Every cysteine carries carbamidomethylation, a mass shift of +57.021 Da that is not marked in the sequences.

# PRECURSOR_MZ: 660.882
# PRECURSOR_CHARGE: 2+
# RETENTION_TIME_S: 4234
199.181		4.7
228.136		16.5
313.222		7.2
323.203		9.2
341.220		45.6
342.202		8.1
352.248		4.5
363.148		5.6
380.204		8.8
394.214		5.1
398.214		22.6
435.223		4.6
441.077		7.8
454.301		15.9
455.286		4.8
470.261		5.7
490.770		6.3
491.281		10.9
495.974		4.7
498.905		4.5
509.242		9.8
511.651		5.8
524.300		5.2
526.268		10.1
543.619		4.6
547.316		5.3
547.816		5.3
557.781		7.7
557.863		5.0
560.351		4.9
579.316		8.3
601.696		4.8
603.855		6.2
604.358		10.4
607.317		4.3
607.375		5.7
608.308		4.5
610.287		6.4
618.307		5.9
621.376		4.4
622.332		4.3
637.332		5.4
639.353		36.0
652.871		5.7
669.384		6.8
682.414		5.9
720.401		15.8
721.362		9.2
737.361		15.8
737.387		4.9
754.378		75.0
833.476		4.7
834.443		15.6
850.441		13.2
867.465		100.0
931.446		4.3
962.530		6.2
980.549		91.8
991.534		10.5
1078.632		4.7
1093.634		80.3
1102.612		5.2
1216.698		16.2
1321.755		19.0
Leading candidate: NLLLLDLQHNK
Probability: 0.99
Chemical formula: C59H101N17O17; Calculated monoisotopic mass: 1319.7561 Da; Matched intensity: 70%; Bonds covered: 8 of 10; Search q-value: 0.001; From protein: Prolargin (PRELP, Q9GKN8); Position in protein: 195-205; Organism: Bos taurus; Measured neutral mass: 1319.749 Da; Peptide ends: one end was not made by the enzyme
Peaks accounted for: 867.465: y7, 980.549: y8, 1093.634: y9, 754.378: y6, 341.220: b3, 639.353: y5, 398.214: y3, 228.136: b2, 454.301: b4, 737.361: y6-NH3, 850.441: y7-NH3, 526.268: y4, 509.242: y4-NH3, 323.203: b3-H2O, 380.204: y3-H2O, 579.316: b10-NH3²⁺, 342.202: LLD internal, 313.222: a3, 603.855: y10²⁺, 962.530: y8-H2O, 682.414: b6, 470.261: LDLQ internal, 547.816: y9²⁺ iso1, 547.316: y9²⁺, 455.286: LLLD internal, 622.332: y5-NH3

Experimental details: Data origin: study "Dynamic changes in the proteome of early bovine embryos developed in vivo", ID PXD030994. Taxonomy: Bos taurus. Sample conditions: strain: Holstein (donor dams); material: pooled embryos; setting: developed in vivo; time: 8-12 cell stage. Peptides were generated by digestion with trypsin. MS instrument: timsTOF Pro.